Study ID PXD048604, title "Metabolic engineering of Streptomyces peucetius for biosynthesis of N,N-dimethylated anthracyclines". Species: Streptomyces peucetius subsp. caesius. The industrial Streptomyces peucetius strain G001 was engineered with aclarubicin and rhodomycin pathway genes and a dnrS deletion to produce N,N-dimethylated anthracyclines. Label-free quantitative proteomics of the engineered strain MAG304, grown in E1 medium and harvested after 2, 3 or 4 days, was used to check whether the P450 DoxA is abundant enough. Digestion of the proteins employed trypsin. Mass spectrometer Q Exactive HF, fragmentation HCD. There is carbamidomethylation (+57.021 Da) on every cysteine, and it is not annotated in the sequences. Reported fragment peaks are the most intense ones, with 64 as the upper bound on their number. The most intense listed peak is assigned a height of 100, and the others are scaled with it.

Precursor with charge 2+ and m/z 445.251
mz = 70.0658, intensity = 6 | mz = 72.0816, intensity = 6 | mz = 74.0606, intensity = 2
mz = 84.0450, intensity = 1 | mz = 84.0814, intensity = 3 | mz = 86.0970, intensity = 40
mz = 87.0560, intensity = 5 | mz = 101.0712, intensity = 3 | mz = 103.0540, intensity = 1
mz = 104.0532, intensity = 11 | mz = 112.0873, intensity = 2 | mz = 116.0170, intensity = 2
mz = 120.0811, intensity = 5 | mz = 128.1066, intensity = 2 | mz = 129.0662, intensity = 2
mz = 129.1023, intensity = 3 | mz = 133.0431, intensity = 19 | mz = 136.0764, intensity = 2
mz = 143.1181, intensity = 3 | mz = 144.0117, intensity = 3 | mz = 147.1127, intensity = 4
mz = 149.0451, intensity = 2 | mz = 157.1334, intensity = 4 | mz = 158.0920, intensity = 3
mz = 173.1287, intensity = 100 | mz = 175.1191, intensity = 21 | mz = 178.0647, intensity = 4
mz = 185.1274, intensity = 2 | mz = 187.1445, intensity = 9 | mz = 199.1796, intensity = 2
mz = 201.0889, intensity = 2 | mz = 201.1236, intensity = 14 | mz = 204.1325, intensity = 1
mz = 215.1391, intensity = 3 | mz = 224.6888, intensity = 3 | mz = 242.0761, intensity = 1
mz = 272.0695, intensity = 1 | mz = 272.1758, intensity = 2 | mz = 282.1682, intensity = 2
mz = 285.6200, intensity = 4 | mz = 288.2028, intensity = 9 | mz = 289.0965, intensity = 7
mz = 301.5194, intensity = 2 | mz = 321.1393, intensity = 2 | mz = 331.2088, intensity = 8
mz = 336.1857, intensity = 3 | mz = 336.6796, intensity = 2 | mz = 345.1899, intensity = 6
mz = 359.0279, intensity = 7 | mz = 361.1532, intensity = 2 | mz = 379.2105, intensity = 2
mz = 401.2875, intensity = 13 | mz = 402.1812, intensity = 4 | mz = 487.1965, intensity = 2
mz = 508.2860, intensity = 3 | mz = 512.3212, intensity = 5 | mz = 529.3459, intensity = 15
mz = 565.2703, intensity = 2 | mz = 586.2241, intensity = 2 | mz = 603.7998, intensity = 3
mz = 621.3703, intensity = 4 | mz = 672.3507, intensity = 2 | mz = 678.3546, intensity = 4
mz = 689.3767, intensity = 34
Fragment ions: y1 +R 175.1191, y2 +L 288.2028, y3 +L 401.2875, y4 +Q 529.3459, y5 +C 689.3767, y5 2+ 345.1899, b2 +SL 201.1236, b3 +C 361.1532, y1-NH3 158.0920, y4-NH3 512.3212, y5-NH3 672.3507, y5-NH3 2+ 336.6796, a2 173.1287, CQ internal 289.0965, LCQ internal 402.1812, immonium Q-NH3 84.0450, immonium L/I 86.0970, immonium Q 101.0712, immonium R-NH3 112.0873, immonium C(cam) 133.0431
Best match: SLCQLLR [0.99]
PTMs: only the fixed ones | Chemical formula: C37H68N12O11S | Source protein: Response regulator transcription factor (OGH68_16910, A0ABY6IAX4) | Protein positions: 60-66 | Precursor neutral mass: 888.487 Da | Residues whose order the peaks leave open: S1-L2